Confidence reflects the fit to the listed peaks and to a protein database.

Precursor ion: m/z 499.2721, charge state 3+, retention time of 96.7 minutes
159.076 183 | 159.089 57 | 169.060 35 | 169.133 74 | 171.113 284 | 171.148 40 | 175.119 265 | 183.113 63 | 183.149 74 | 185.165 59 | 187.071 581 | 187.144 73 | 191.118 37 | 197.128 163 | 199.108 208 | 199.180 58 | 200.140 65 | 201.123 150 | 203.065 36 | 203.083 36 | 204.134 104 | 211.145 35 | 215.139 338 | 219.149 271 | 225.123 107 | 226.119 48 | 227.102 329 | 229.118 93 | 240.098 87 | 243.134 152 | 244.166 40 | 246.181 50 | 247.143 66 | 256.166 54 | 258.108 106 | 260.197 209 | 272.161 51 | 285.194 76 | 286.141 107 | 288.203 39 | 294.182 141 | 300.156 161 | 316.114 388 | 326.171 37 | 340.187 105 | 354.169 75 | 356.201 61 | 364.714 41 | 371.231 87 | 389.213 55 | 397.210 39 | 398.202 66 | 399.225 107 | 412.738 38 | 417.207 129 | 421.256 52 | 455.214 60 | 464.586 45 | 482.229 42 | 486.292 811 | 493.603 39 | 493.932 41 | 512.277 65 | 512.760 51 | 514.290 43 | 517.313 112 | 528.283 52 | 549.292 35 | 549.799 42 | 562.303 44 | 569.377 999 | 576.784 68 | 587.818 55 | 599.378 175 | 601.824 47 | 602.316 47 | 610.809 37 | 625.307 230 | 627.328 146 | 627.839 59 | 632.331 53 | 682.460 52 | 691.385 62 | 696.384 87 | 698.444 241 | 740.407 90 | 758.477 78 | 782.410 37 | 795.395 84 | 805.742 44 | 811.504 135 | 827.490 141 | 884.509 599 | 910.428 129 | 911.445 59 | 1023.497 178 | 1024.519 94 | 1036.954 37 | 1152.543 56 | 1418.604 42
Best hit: NKRPPYIDAFFK
Confidence: 0.90
Modifications: none
Elemental formula: C72H106N18O17
Mass error: -2.6 ppm
Intensity explained: 7%
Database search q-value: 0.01
Protein: Superoxide dismutase [Fe] (sodB, O67470)
Fragment ions:
294.182 y2
512.277 y4
740.407 y6
549.292 y9²⁺
627.328 y10²⁺
691.385 y11²⁺
528.283 b9²⁺
601.824 b10²⁺
226.119 b2-NH3
191.118 b3-H2O²⁺
493.603 prec-NH3³⁺
493.932 prec-NH3³⁺ isotope

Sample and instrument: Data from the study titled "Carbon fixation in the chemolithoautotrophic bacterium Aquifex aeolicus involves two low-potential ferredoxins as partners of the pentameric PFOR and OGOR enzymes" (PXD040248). In terms of species, the sample is from Aquifex aeolicus. The protease here was trypsin. Spectra were recorded on Q Exactive using HCD fragmentation.